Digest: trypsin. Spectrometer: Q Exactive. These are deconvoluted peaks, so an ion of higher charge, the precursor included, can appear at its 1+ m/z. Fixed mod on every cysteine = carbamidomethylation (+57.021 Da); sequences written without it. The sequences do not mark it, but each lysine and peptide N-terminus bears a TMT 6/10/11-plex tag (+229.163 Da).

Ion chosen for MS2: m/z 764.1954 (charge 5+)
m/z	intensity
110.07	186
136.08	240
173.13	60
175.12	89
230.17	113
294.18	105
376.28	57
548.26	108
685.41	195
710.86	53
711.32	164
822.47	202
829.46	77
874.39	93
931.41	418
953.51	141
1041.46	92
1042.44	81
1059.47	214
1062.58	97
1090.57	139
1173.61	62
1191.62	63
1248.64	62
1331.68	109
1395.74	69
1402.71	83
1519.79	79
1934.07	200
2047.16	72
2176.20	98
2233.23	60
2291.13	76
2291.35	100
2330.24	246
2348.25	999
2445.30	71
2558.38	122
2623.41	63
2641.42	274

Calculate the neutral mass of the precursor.
A neutral mass of 3815.941 Da follows from (m/z − 1.00728) × 5.

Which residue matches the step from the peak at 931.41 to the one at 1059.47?
The spacing of 128.06 matches glutamine (Q), whose residue mass is 128.06.

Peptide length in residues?
Residues: 31.

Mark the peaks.
y1+ +R: 175.12
y4+ +NVC: 548.26
y5+ +Y: 711.32
y6+ +Y: 874.39
y7+ +G: 931.41
y8+ +Q: 1059.47
b5+: 685.41
b6+ +H: 822.47
b7+ +M: 953.51
b8+ +H: 1090.57
b9+ +T: 1191.62
b10+ +G: 1248.64
b12++ +TA: 710.86
b13+ +V: 1519.79
b15+ +GK: 1934.07
b16+ +L: 2047.16
b17+ +E: 2176.20
b18+ +G: 2233.23
b19+ +D: 2348.25
b20+ +P: 2445.30
b21+ +L: 2558.38
y8-NH3+: 1042.44
b9-H2O+: 1173.61
b11-H2O+: 1331.68
b12-H2O+: 1402.71
b19-H2O+: 2330.24
b22-H2O+: 2641.42
a8+: 1062.58
immonium H: 110.07
immonium Y: 136.08
intact tag: 230.17

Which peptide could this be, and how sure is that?
LAGVDHMHTGTAVGKLEGDPLTVQGYYNVCR
Confidence: 99%

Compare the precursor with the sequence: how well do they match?
The m/z calculates to 764.1971, so the error is -2.3 ppm.